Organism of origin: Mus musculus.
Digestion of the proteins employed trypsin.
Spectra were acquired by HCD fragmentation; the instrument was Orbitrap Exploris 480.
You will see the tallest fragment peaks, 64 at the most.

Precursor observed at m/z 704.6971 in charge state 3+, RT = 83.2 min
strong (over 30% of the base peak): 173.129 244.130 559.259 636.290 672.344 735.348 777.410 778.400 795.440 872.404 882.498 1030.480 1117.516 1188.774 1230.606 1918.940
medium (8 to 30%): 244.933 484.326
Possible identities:
- SLDKDPLLLSGTHVMEGSGR (90%)
Explained intensity: 78%; Bond coverage: 8 of 19; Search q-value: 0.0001; Species: Mus musculus
Peak labels: y15(2+) = 777.410 | y11 = 1117.516 | y6 = 636.290 | y7 = 735.348 | y11(2+) = 559.259 | a2 = 173.129 | internal DK = 244.130 | y10 = 1030.480 | y12 = 1230.606 | y13(2+) = 672.344 | y8 = 872.404 | b8 = 882.498